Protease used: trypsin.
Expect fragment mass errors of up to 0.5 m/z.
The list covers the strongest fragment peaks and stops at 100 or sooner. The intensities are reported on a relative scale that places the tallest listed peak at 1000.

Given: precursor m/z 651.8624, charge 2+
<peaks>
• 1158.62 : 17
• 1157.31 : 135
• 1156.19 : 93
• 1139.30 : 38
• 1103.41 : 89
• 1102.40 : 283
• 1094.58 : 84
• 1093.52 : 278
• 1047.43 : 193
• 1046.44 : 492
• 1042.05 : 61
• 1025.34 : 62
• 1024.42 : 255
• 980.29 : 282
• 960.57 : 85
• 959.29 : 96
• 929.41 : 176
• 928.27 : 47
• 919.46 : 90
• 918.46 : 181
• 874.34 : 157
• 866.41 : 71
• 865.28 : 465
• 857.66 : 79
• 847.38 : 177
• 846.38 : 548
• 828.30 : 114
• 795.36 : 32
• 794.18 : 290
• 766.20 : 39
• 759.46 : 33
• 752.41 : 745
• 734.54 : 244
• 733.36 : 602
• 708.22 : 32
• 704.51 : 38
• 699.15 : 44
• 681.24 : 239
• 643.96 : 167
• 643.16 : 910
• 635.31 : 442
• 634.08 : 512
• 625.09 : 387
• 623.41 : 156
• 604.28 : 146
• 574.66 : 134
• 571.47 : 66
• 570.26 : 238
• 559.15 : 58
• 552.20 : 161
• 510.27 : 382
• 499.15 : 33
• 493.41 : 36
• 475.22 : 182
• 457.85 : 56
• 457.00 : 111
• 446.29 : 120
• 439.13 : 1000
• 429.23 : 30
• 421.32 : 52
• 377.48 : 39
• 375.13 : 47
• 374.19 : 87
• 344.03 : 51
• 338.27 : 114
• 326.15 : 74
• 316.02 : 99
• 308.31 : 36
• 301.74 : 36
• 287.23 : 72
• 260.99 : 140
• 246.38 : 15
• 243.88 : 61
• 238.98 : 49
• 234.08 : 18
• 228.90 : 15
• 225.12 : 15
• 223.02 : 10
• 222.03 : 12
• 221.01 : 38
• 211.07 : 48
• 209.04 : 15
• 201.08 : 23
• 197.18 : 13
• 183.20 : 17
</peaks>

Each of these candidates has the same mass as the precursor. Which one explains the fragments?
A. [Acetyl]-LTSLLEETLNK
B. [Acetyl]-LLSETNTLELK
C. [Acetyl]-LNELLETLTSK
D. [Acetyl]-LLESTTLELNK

(A)

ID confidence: 85%
Peaks accounted for:
y2	260.99
y3	374.19
y4	475.22
y5	604.28
y6	733.36
y7	846.38
y9	1046.44
b3	344.03
b5	570.26
b7	828.30
b8	929.41
b2-H2O	238.98
b3-H2O	326.15
b4-H2O	439.13
b5-H2O	552.20
b6-H2O	681.24
b9-H2O	1024.42
a3	316.02
a4	429.23
precursor-H2O²⁺	643.16
y6+i	734.54
y7+i	847.38
b9-H2O+i	1025.34
y9+i	1047.43